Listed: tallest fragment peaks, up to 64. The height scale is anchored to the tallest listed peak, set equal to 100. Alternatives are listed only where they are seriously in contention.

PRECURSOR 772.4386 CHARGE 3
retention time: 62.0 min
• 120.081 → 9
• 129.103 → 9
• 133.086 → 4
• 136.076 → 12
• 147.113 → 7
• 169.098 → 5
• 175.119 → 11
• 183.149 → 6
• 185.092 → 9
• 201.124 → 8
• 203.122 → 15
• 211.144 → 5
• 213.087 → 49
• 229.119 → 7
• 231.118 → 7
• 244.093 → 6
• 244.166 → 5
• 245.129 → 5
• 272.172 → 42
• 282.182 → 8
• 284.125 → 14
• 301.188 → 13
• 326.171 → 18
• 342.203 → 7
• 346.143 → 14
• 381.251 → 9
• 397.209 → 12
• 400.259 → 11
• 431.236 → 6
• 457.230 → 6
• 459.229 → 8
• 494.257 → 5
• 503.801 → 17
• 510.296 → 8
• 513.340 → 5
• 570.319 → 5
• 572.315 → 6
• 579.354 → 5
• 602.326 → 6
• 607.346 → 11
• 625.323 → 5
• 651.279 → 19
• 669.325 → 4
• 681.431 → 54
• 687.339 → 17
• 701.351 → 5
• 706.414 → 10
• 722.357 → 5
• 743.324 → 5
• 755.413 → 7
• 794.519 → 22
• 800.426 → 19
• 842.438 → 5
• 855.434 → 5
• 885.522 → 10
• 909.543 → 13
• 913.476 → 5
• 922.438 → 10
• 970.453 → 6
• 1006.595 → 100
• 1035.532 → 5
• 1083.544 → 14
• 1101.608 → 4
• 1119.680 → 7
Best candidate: MVDLLDLPDALLPDLPALVGPK
Probability: 0.99
Elemental formula: C107H179N23O31S | Monoisotopic mass: 2314.2858 Da | Precursor mass error: +3.5 ppm | Cleavages seen: 17 of 21 | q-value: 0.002 | Taxon: Homo sapiens | Observed mass: 2314.294 Da | Residues whose order the peaks leave open: M1-V2, P8-A10, P16-A17
Explained peaks:
1006.60,y10
681.43,y7
213.09,internal PD
794.52,y8
800.43,b7
326.17,internal DLP
687.34,b6
503.80,y10++
203.12,a2
346.14,b3
284.13,internal PDA
1083.54,b10
909.54,y9
301.19,y3
397.21,internal LPDA
400.26,y4
607.35,internal PDALLP
129.10,y1-H2O
185.09,internal PD-CO
381.25,internal PALV
459.23,b4
201.12,internal DL-CO
282.18,internal LPA
510.30,internal PDALL
229.12,internal DL
231.12,b2
1119.68,y11
147.11,y1
342.20,internal DLL
572.32,b5
431.24,a4
457.23,internal DLLD
183.15,internal LP-CO
244.17,y2
211.14,internal LP
513.34,y5
169.10,internal PA
669.33,b6-H2O

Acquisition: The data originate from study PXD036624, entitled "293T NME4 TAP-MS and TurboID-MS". The material is from Homo sapiens. Experimental condition: strain: HEK293T; material: cells; treatment: bait: NME4. Digestion protease: trypsin. The mass spectrometer used was Q Exactive HF, with HCD as the fragmentation method.